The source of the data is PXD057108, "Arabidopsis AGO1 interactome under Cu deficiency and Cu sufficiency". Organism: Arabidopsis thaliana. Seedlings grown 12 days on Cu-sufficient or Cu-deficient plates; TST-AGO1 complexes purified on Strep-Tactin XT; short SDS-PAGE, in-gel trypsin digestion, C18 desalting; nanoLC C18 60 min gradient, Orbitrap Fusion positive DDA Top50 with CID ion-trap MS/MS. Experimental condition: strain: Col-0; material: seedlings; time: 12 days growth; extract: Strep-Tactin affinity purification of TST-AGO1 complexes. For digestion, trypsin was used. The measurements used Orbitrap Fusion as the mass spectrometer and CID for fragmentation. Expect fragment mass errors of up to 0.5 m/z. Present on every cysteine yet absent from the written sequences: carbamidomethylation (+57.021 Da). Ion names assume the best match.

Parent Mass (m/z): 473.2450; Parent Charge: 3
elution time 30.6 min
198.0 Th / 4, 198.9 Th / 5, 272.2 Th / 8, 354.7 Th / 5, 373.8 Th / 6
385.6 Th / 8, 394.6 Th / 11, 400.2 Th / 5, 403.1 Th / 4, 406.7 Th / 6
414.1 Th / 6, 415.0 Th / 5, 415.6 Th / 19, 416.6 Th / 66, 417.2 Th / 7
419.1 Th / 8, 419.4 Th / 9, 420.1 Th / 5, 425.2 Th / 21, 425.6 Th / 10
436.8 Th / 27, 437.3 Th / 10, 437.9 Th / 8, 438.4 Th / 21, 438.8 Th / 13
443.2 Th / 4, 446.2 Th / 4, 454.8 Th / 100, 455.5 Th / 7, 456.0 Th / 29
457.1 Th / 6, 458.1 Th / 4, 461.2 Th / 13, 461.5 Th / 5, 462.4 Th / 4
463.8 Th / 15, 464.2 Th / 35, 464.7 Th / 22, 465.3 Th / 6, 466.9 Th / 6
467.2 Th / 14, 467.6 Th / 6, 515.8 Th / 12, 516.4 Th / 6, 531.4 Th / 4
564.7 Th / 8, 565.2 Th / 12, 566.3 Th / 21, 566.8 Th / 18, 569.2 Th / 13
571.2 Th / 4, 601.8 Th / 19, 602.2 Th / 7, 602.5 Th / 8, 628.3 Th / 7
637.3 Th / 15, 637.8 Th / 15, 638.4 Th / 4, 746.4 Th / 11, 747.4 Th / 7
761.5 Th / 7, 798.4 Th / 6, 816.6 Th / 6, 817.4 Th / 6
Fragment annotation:
416.6 → b9-H2O²⁺ or b9-NH3²⁺
436.8 → y7²⁺
464.7 → b10-H2O²⁺
425.2 → b9²⁺ or y12³⁺
566.3 → y10²⁺
601.8 → y11²⁺
637.3 → y12²⁺
569.2 → y5
515.8 → y9²⁺
272.2 → y2
Peptide: GSAATSAFRPAEPR [99%]
Mods: none
Chemical formula: C60H96N20O20
Monoisotopic mass: 1416.7110 Da
Intensity explained: 28%
Backbone bonds with an ion: 7 of 13
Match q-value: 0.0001
Neutral mass: 1416.713 Da
Order taken from the database: G1-S2, S6-A7, F8-R9, P10-E12, P13-R14